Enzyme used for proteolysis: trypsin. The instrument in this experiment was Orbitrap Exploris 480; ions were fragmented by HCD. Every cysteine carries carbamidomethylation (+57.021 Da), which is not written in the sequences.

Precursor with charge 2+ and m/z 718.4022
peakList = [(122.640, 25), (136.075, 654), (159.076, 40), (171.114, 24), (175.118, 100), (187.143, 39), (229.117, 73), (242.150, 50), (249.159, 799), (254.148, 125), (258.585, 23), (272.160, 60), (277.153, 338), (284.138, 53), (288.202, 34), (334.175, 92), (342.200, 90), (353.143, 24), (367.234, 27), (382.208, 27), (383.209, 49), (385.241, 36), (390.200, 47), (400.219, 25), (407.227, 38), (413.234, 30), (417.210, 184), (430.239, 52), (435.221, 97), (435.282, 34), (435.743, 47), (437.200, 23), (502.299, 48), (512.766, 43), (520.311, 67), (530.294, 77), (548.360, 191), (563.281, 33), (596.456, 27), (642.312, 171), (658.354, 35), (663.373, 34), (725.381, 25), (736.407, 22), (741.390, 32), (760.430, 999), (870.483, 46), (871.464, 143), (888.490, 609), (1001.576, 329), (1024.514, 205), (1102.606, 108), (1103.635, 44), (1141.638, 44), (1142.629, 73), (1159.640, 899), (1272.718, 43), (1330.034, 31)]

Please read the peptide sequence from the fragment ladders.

Precursor (2+) at m/z 718.4022: neutral mass 1434.790 Da.

Starting from water plus a proton (19.018), the y series reads from the C-terminus:
y1 175.118: +156.100 = R
y2 288.202: +113.084 = L/I
y4 548.360: +260.158 = a gap consistent with F + L/I
y5 663.373: +115.013 = D
y6 760.430: +97.057 = P
y7 888.490: +128.060 = Q
y8 1001.576: +113.086 = L/I
y9 1102.606: +101.030 = T
y10 1159.640: +57.034 = G
y11 1272.718: +113.078 = L/I
Last y ion to MH+: 163.08 = Y

b ions: N-terminus first, starting mass one proton (1.007):
b2 277.153: +276.146 = a gap consistent with L/I + Y
b3 334.175: +57.022 = G
b4 435.221: +101.046 = T

Result: YLGTLQPD(260.158 Da)LR, incomplete where a mass is shown. Mass does not tell L from I, so L stands for either.

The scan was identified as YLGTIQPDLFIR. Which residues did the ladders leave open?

Gap 260.158 -> LF (260.152)
The peptide's calculated mass is 1434.787 Da.

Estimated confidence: 99%
Peak assignments: 175.118 is y1, 288.202 is y2, 548.360 is y4, 663.373 is y5, 760.430 is y6, 888.490 is y7, 1001.576 is y8, 1102.606 is y9, 1159.640 is y10, 1272.718 is y11, 277.153 is b2, 334.175 is b3, 435.221 is b4, 870.483 is y7-H2O, 871.464 is y7-NH3, 435.743 is y7-H2O++, 1141.638 is y10-H2O, 417.210 is b4-H2O, 530.294 is b5-H2O, 658.354 is b6-H2O, 249.159 is a2, 407.227 is a4, 159.076 is internal GT, 171.114 is internal LG, 229.117 is internal DL, 242.150 is internal IQ, 254.148 is internal LGT-H2O, 272.160 is internal LGT, 385.241 is internal LGTI, 400.219 is internal GTIQ, 136.075 is imm Y